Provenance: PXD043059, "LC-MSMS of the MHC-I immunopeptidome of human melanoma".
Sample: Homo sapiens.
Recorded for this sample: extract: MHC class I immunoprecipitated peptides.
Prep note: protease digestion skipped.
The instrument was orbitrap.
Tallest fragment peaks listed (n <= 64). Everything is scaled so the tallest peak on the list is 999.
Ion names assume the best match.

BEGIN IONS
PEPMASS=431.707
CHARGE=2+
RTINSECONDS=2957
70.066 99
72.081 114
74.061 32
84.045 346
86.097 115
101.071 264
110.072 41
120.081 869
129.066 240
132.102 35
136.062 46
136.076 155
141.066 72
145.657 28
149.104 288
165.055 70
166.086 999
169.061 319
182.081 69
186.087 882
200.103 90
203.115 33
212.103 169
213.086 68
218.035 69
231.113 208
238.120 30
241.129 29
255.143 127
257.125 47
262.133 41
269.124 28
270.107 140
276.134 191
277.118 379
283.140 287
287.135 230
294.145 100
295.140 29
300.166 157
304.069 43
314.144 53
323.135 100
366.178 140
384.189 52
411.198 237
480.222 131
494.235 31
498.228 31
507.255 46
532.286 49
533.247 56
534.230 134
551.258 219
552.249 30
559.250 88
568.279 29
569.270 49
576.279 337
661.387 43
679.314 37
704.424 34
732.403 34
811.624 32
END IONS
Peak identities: y1 +F = 166.086 | y2 +Q = 294.145 | y6 = 576.279 | b2 +GQ = 186.087 | b3 +T = 287.135 | b4 +P = 384.189 | b6 +GG = 498.228 | b7 +A = 569.270 | y2-H2O = 276.134 | y2-NH3 = 277.118 | y6-NH3 = 559.250 | b2-NH3 = 169.061 | b3-H2O = 269.124 | b3-NH3 = 270.107 | b4-H2O = 366.178 | b6-H2O = 480.222 | b7-H2O = 551.258 | b8-H2O = 679.314 | GA internal = 129.066 | AQ internal = 200.103 | PGG internal = 212.103 | GAQ internal = 257.125 | PGGA internal = 283.140 | GGAQ internal = 314.144 | PGGAQ internal = 411.198 | P immonium = 70.066 | T immonium = 74.061 | Q-NH3 immonium = 84.045 | Q immonium = 101.071 | F immonium = 120.081
Plausible peptides: {"GQTPGGAQF": 0.99}
Calculated monoisotopic mass: 861.3981 Da; Matched intensity: 74%; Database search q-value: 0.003; Source protein: Cullin-1 (CUL1, Q13616); Residues whose order the peaks leave open: G1-Q2